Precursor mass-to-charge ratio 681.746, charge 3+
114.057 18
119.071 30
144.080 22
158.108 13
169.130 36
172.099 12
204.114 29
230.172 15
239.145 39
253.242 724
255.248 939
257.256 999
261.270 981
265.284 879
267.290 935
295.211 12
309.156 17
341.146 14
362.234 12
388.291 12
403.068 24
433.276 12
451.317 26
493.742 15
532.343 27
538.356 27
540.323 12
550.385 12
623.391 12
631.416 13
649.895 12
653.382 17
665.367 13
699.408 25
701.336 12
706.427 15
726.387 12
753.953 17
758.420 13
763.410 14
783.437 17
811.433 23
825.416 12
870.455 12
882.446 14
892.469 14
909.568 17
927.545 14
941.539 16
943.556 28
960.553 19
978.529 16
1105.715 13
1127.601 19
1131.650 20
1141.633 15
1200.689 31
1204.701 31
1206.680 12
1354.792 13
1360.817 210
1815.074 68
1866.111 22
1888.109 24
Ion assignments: 362.234 -> b1, 433.276 -> b2, 451.317 -> y1, 532.343 -> b3, 538.356 -> y2, 631.416 -> b7^2+, 653.382 -> y3, 978.529 -> y6
Best hit: (+304.21)-GAVTK(+304.21)PVEDSK(+304.21), probability 0.90
Chemical formula: C72[13C]21H158N16[15N]6O27; Matched intensity: 2%; Backbone bonds with an ion: 8 of 10; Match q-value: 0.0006; Protein: NADH dehydrogenase [ubiquinone] flavoprotein 3, mitochondrial (Ndufv3, G3HLE5); Protein's organism: Cricetulus griseus; Measured neutral mass: 2042.216 Da; Residues whose order the peaks leave open: T4-K5, P6-V7

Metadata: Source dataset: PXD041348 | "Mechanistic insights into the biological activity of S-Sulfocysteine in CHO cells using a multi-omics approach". The sample comes from Cricetulus griseus. Conditions of this sample: run type: fraction series; strain: CHO-K1 GS; material: cells; extract: tryptic peptides, high pH reversed-phase fraction; fraction: fraction 3. Peptides were produced with trypsin as the protease. Measured on timsTOF Pro.